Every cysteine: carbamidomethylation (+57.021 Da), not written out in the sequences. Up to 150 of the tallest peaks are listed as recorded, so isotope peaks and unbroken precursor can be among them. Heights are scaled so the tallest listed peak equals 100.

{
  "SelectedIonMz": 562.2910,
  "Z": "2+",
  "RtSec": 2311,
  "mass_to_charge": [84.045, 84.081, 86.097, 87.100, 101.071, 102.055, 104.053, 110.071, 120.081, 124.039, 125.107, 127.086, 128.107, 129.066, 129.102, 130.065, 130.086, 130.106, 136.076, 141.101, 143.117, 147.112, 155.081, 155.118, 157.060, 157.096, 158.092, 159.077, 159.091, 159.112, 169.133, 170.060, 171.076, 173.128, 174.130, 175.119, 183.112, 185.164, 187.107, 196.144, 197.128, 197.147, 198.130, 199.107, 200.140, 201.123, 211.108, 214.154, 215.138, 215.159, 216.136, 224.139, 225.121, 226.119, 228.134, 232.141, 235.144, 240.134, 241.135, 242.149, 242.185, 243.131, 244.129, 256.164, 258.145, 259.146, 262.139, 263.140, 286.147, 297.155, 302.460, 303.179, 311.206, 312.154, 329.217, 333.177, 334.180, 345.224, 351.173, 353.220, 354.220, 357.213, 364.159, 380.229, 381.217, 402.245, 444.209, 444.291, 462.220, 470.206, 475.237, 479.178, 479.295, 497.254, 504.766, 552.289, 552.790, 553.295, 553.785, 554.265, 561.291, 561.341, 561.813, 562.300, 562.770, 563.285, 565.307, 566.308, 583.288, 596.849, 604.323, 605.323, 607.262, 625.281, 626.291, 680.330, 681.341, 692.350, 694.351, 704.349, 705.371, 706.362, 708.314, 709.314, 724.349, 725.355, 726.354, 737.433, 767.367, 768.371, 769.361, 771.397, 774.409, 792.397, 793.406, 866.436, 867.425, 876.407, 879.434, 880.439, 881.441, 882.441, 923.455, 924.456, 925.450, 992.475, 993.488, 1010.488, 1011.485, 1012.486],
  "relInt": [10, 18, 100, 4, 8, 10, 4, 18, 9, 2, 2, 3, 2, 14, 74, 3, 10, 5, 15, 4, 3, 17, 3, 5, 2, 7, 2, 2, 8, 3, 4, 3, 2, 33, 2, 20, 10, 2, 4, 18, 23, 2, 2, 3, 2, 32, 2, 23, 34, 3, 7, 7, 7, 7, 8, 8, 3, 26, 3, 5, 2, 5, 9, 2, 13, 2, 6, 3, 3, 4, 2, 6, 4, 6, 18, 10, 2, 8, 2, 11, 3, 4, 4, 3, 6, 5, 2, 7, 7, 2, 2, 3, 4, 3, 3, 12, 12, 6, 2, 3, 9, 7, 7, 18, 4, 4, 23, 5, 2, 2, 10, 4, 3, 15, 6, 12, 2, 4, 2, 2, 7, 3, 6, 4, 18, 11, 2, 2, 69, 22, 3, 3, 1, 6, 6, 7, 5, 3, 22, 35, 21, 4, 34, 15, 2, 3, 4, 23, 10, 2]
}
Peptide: LSGVSDYVQR (confidence 99%)
Elemental formula: C48H78N14O17
Explained intensity: 41%
Measured neutral mass: 1122.567 Da
What each peak is: 175.119 y1+, 303.179 y2+, 402.245 y3+, 565.307 y4+, 680.330 y5+, 767.367 y6+, 866.436 y7+, 923.455 y8+, 1010.488 y9+, 201.123 b2+, 258.145 b3+, 357.213 b4+, 158.092 y1-NH3+, 286.147 y2-NH3+, 992.475 y9-H2O+, 183.112 b2-H2O+, 240.134 b3-H2O+, 173.128 a2+, 329.217 a4+, 226.119 int. SGV-H2O, 244.129 int. SGV, 84.045 immonium Q-NH3, 86.097 immonium L/I, 101.071 immonium Q, 136.076 immonium Y, 87.100 immonium L/I iso1, 174.130 a2+ iso1, 241.135 b3-H2O+ iso1, 259.146 b3+ iso1, 566.308 y4+ iso1, 768.371 y6+ iso1, 924.456 y8+ iso1, 1011.485 y9+ iso1, 1012.486 y9+ iso2
Apparently also in the isolation window: EISSTCVLGR/2 at m/z 561.28, with 232.141 y2+, 243.131 b2+, 345.224 y3+, 444.291 y4+, 604.323 y5+, 705.371 y6+, 792.397 y7+, 879.434 y8+

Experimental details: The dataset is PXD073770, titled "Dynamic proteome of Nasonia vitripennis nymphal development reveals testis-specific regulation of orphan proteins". Derived from Nasonia vitripennis. Proteins were subjected to digestion with trypsin. Spectra from Q Exactive HF.